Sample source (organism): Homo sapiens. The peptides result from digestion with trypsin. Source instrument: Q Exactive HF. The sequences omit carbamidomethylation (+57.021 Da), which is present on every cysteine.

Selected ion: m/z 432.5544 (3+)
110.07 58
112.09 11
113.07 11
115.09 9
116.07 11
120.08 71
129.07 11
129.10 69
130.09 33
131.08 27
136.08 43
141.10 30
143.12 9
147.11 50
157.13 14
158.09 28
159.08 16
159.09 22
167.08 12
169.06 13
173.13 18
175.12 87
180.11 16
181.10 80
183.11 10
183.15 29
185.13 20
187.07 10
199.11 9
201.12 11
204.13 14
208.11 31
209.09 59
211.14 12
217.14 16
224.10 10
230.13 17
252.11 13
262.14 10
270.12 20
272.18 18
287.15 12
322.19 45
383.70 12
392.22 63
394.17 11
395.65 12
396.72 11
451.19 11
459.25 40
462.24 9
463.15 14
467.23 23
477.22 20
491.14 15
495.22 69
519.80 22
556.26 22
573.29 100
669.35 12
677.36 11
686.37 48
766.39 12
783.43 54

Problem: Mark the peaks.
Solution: y4 (573.29), y1 (175.12), internal TP-H2O (181.10), imm F (120.08), b5-H2O (495.22), y6²⁺ (392.22), b2-NH3 (209.09), imm H (110.07), y6 (783.43), y5 (686.37), y2 (322.19), y3 (459.25), b2-H2O (208.11), internal PL-CO (183.15), y1-NH3 (158.09), internal GT-CO (131.08), y4-NH3 (556.26), y3²⁺ (230.13), internal GT (159.08), internal NH (252.11), internal EG-H2O (169.06), y5-NH3 (669.35), y4²⁺ (287.15), y6-NH3²⁺ (383.70), y6-NH3 (766.39), internal PL (211.14), imm R-NH3 (112.09), b4-H2O (394.17), internal EG (187.07), y8-H2O²⁺ (462.24), internal TP (199.11)

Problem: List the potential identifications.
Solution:
- QPEGTPLNHFR (high)

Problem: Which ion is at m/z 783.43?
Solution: The annotation at m/z 783.43 is y6, which stands for the last 6 residues (PLNHFR), charge 1+.

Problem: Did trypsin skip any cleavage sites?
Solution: No.